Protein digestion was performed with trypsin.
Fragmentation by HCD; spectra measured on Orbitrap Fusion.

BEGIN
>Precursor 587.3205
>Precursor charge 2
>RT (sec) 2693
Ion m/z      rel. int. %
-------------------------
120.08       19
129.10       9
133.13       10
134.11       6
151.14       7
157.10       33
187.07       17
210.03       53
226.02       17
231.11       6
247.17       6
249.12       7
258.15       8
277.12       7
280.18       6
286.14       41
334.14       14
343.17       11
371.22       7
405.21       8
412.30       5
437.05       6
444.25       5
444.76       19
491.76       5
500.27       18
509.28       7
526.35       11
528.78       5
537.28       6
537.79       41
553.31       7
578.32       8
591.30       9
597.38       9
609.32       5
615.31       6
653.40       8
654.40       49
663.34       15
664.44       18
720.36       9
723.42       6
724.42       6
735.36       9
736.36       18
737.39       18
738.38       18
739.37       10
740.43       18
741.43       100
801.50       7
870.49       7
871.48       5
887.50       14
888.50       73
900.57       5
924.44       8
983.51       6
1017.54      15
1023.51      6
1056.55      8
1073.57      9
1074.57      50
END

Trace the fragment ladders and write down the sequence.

Precursor m/z 587.3205 at 2+ works out to 1172.626 Da neutral mass.

y-ion series, C-terminus onward, starting at 19.018 (water plus a proton):
y1 151.14: +132.12 = K(+4.03)
y2 280.18: +129.04 = E
y3 412.30: +132.12 = K(+4.03)
y4 526.35: +114.05 = N
y5 597.38: +71.03 = A
y6 654.40: +57.02 = G
y7 741.43: +87.03 = S
y8 888.50: +147.07 = F
y9 1017.54: +129.04 = E
y10 1074.57: +57.03 = G
From the last y ion to the intact peptide (MH+): 99.06 = V

b ladder (N-terminus first), start = proton (1.007):
b 157.10: +156.09 = possibly R, or G + V
b 286.14: +129.04 = E
b 1023.51: +737.37 = a gap of unknown composition
Step from the final b ion to the whole peptide (MH+ - H2O): 132.11 = K(+4.03)

The match is the peptide VGEFSGANK[Label:2H(4)]EK[Label:2H(4)]. Its calculated mass is 1172.628 Da.

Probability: 99%
Identified fragments: 120.08 [Imm-F], 129.10 [a2], 133.13 [y1-H2O], 134.11 [y1-NH3], 151.14 [y1], 157.10 [b2], 187.07 [internal GE], 247.17 [internal NK[Label:2H(4)]], 249.12 [internal EF-CO], 258.15 [a3], 277.12 [internal EF], 280.18 [y2], 286.14 [b3], 334.14 [internal GEF], 371.22 [y7^2], 412.30 [y3], 444.76 [y8^2], 500.27 [y9-H2O^2], 509.28 [y9^2], 526.35 [y4], 528.78 [y10-H2O^2], 537.79 [y10^2], 578.32 [p-H2O^2], 597.38 [y5], 654.40 [y6], 723.42 [y7-H2O], 724.42 [y7-NH3], 741.43 [y7], 870.49 [y8-H2O], 871.48 [y8-NH3], 888.50 [y8], 1017.54 [y9], 1023.51 [b10], 1056.55 [y10-H2O], 1074.57 [y10]